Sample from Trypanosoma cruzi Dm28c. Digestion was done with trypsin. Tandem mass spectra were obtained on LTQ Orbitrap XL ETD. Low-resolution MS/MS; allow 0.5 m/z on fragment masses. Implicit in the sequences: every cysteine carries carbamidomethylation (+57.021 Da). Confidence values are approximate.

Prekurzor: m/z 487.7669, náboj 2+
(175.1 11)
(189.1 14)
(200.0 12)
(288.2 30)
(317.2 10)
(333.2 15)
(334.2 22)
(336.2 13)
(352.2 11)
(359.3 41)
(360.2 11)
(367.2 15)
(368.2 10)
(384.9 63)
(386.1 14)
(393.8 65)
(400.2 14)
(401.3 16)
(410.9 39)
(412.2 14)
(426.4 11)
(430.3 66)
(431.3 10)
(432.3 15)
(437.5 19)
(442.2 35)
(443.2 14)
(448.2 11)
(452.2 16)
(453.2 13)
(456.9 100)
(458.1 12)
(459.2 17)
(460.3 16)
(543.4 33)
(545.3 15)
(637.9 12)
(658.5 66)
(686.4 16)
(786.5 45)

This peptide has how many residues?
Its length is 9 residues.

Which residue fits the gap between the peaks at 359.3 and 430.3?
Here the gap is 71.0, a match for alanine (A) with its residue mass of 71.0.

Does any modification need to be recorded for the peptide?
No, there is none to report.

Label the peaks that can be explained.
y1	175.1
b2	189.1
y2	288.2
b3	317.2
y3	359.3
y3 isotope	360.2
y7++	393.8
y4	430.3
y4 isotope	431.3
b4	432.3
y8++	437.5
y5	543.4
b5	545.3
y6	658.5
y7	786.5

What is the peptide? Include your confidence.
TSQDLAALR
Assignment confidence: high, 99%

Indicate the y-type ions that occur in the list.
y1, y2, y3, y4, y5, y6, y7 and y8.

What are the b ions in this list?
b2, b3, b4 and b5.

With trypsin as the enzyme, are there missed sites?
Missed cleavages: none.

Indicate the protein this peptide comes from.
Paraflagellar rod protein 3 (TCDM_07792, V5BDW8), residues 409 to 417.